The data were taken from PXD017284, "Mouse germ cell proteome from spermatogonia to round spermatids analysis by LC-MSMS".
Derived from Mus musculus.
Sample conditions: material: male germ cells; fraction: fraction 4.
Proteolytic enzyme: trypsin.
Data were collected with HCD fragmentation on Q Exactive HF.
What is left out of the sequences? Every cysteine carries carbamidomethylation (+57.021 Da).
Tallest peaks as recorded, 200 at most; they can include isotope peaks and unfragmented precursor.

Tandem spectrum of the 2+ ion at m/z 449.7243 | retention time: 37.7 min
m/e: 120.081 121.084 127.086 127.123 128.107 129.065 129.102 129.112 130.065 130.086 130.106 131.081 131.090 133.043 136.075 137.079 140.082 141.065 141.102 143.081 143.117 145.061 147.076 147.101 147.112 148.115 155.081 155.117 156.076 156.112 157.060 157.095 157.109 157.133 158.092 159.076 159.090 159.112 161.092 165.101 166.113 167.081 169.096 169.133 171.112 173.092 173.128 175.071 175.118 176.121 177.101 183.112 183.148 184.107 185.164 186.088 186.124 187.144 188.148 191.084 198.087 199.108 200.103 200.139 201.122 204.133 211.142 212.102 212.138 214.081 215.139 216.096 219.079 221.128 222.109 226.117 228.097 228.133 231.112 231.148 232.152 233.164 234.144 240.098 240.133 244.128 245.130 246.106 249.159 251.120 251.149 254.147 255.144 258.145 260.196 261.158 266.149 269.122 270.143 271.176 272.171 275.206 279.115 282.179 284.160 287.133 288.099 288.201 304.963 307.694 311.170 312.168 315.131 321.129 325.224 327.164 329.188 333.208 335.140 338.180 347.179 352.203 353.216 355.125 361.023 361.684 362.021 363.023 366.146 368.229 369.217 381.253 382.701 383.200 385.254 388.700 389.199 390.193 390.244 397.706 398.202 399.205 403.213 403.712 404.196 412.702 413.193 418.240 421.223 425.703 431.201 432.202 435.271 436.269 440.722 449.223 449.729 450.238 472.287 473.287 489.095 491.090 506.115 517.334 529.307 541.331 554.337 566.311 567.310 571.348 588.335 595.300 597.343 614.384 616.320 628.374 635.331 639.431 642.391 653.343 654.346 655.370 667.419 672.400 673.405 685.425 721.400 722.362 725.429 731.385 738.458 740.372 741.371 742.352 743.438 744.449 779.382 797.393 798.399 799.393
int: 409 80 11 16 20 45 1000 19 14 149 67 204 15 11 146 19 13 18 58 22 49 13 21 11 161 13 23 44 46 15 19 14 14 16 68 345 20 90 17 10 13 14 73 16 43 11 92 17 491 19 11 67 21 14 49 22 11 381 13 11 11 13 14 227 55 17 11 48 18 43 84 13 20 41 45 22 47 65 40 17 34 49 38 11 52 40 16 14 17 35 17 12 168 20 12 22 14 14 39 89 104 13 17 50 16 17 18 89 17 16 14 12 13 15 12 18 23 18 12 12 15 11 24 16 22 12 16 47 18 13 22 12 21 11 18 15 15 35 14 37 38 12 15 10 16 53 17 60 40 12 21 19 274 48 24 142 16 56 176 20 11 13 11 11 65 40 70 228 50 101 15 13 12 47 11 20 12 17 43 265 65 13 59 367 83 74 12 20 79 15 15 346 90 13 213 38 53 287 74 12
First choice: TGSSMFIR [almost certain]
Mods: none | Elemental formula: C38H63N11O12S | Calculated monoisotopic mass: 897.4378 Da | Mass error: -4.2 ppm | Protein match: Histone lysine demethylase PHF8 (Phf8, Q80TJ7) | Protein positions: 82-89
Assigned peaks: 120.081: immonium F, 121.084: immonium F M+1, 129.112: immonium R, 131.081: a2+, 141.065: b2-H2O+, 157.109: y1-H2O+, 158.092: y1-NH3+, 159.076: b2+, 175.118: y1+, 176.121: y1+ M+1, 228.097: b3-H2O+, 246.106: b3+, 271.176: y2-NH3+, 288.201: y2+, 315.131: b4-H2O+, 361.684: y6-H2O++, 366.146: internal SMF, 390.193: y7-H2O++, 418.240: y3-NH3+, 435.271: y3+, 440.722: parent-H2O++, 566.311: y4+, 567.310: y4+ M+1, 635.331: y5-H2O+, 653.343: y5+, 654.346: y5+ M+1, 722.362: y6-H2O+, 740.372: y6+, 741.371: y6+ M+1, 779.382: y7-H2O+, 797.393: y7+, 798.399: y7+ M+1